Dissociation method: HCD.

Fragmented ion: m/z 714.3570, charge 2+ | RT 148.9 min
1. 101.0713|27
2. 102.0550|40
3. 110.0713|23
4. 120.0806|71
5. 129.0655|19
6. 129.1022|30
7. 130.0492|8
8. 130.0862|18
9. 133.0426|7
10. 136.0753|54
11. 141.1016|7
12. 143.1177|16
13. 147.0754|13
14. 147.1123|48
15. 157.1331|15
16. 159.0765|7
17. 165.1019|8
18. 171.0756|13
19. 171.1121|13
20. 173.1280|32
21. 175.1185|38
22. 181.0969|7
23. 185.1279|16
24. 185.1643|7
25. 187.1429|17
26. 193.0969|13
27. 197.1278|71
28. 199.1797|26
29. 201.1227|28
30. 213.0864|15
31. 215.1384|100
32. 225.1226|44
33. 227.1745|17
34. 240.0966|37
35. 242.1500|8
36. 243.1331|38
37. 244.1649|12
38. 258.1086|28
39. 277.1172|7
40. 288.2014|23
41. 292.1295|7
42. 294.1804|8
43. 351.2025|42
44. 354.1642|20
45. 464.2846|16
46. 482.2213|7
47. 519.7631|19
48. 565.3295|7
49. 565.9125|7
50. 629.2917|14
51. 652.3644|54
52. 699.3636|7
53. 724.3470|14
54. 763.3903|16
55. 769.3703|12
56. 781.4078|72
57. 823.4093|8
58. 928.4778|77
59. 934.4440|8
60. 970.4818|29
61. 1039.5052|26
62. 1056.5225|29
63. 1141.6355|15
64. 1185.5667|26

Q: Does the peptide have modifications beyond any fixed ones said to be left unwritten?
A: No, there is none to report.

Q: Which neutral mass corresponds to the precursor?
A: The value is 1426.699 Da, the product of (m/z − 1.00728) and 2.

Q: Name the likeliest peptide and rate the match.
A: {"ELEQFESTIGFK": "high, 99%"}

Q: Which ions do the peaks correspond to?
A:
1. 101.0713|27 imm Q
2. 102.0550|40 a1
3. 110.0713|23 ?
4. 120.0806|71 imm F
5. 129.0655|19 ?
6. 129.1022|30 y1-18
7. 130.0492|8 ?
8. 130.0862|18 y1-17
9. 133.0426|7 ?
10. 136.0753|54 ?
11. 141.1016|7 ?
12. 143.1177|16 internal-IG-28
13. 147.0754|13 ?
14. 147.1123|48 y1
15. 157.1331|15 ?
16. 159.0765|7 ?
17. 165.1019|8 ?
18. 171.0756|13 ?
19. 171.1121|13 internal-IG
20. 173.1280|32 ?
21. 175.1185|38 ?
22. 181.0969|7 ?
23. 185.1279|16 ?
24. 185.1643|7 ?
25. 187.1429|17 ?
26. 193.0969|13 ?
27. 197.1278|71 ?
28. 199.1797|26 ?
29. 201.1227|28 ?
30. 213.0864|15 ?
31. 215.1384|100 a2
32. 225.1226|44 b2-18
33. 227.1745|17 ?
34. 240.0966|37 internal-EQ-18
35. 242.1500|8 ?
36. 243.1331|38 b2
37. 244.1649|12 ?
38. 258.1086|28 internal-EQ
39. 277.1172|7 internal-FE
40. 288.2014|23 ?
41. 292.1295|7 ?
42. 294.1804|8 y2
43. 351.2025|42 y3
44. 354.1642|20 b3-18
45. 464.2846|16 y4
46. 482.2213|7 b4-18
47. 519.7631|19 y9-18(2+)
48. 565.3295|7 y5
49. 565.9125|7 ?
50. 629.2917|14 b5-18
51. 652.3644|54 y6
52. 699.3636|7 ?
53. 724.3470|14 ?
54. 763.3903|16 y7-18
55. 769.3703|12 ?
56. 781.4078|72 y7
57. 823.4093|8 ?
58. 928.4778|77 y8
59. 934.4440|8 ?
60. 970.4818|29 ?
61. 1039.5052|26 y9-17
62. 1056.5225|29 y9
63. 1141.6355|15 ?
64. 1185.5667|26 y10